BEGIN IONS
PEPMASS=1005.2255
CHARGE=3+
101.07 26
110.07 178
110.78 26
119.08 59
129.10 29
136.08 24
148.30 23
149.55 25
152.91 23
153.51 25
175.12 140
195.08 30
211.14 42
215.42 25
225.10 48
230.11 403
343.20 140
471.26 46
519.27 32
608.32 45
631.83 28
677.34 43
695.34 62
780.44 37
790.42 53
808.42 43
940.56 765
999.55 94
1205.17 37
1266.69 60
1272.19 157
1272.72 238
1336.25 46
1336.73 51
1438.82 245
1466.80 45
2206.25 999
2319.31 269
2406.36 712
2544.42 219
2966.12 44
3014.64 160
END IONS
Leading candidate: TQLQHSLPLLLICDNLRDPGNLGTILR
Match confidence: high
Elemental formula: C132H225N39O39S | Calculated monoisotopic mass: 3012.6543 Da | Precursor error: +0.1 ppm | Share of listed intensity explained: 79% | Bond coverage: 9 of 26 | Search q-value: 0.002 | Species: Homo sapiens
Peak annotations:
y1	175.12
y9	940.56
y13	1438.82
y20	2206.25
y21	2319.31
y22	2406.36
y23(2+)	1272.19
y24(2+)	1336.25
b2	230.11
b3	343.20
b4	471.26
b5	608.32
b6	695.34
b7	808.42
b6-H2O	677.34
b7-H2O	790.42
a7	780.44
parent-NH3(3+)	999.55
internal LP	211.14
internal HS	225.10
imm Q	101.07
imm H	110.07

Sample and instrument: Species of origin: Homo sapiens. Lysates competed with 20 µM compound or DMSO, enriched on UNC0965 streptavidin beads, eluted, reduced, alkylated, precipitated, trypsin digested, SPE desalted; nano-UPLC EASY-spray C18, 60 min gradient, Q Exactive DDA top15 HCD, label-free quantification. Recorded for this sample: strain: MCF7; material: whole cell lysate; extract: affinity pull-down on immobilised UNC0965 (biotinylated UNC0638). Peptides were produced with trypsin as the protease. MS/MS acquired on Q Exactive. Fragment m/z values are singly charged equivalents where a charge could be assigned, and as recorded otherwise.